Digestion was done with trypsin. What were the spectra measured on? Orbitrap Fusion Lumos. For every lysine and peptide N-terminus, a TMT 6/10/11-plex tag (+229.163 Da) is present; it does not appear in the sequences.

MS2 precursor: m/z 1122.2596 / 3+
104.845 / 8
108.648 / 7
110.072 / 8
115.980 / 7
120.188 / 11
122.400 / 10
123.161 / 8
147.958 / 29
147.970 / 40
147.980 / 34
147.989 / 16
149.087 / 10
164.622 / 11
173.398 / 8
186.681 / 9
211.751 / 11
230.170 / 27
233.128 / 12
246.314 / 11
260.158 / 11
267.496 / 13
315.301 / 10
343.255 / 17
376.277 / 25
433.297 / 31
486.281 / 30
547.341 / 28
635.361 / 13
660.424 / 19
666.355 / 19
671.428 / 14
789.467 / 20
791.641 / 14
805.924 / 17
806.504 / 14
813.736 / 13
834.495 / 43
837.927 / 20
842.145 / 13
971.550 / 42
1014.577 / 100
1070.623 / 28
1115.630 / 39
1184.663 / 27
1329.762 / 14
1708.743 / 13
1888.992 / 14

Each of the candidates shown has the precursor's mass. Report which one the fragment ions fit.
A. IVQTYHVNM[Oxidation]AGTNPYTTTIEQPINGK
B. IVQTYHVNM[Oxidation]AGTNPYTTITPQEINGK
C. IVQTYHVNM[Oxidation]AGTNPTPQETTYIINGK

B fits best. Per candidate, the matched b and y ions number 15 for A, 17 for B and 13 for C.

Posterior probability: 99%
Ion assignments:
y1 +K: 376.277
y2 +G: 433.297
y3 +N: 547.341
y4 +I: 660.424
y5 +E: 789.467
y7 +PQ: 1014.577
y8 +T: 1115.630
y10 +TI: 1329.762
b1 +I: 343.255
b4 +VQT: 671.428
b5 +Y: 834.495
b6 +H: 971.550
b6^2: 486.281
b7 +V: 1070.623
b8 +N: 1184.663
b9^2 +M[Oxidation]: 666.355
b13^2: 837.927
y15-NH3: 1888.992
immonium H: 110.072
whole tag: 230.170